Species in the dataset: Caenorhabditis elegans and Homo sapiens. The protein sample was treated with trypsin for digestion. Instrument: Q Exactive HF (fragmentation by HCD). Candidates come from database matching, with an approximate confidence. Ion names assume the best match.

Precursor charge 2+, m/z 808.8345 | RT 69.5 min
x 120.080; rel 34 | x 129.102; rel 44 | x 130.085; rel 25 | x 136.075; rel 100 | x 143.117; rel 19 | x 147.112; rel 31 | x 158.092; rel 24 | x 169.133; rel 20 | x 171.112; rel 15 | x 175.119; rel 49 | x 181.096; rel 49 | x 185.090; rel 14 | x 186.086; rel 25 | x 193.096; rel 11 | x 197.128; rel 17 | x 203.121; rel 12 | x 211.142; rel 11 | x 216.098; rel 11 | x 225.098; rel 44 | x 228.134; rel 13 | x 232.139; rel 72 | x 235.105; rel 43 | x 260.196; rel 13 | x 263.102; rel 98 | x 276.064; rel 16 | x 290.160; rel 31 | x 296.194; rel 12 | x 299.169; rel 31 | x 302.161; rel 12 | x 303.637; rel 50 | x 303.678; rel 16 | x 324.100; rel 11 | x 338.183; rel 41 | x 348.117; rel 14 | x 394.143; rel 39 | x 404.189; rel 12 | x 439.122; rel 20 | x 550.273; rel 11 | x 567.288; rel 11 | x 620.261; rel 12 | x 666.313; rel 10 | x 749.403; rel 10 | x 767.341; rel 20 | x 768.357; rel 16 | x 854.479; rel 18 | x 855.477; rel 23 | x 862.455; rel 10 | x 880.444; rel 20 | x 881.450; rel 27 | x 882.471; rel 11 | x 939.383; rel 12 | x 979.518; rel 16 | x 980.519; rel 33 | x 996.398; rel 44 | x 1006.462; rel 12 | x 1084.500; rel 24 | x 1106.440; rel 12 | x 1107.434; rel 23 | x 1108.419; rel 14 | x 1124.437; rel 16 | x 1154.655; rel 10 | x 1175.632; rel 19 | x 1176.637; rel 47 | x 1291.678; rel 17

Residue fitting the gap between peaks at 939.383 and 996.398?
The interval measures 57.015 and matches glycine (G), residue mass 57.021.

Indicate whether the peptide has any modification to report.
Reportable modification: yes; deamidation on N13.

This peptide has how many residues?
It contains 15 residues.

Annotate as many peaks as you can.
m/z 120.080: Imm-F
m/z 158.092: y1-NH3
m/z 175.119: y1
m/z 232.139: y2
m/z 235.105: a2
m/z 263.102: b2
m/z 394.143: b3
m/z 404.189: y4
m/z 620.261: y6
m/z 939.383: y9
m/z 996.398: y10
m/z 1106.440: y11-H2O
m/z 1107.434: y11-NH3

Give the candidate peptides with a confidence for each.
#1 DFMVQGGDFSEGN[Deamidated]GR, probability 0.98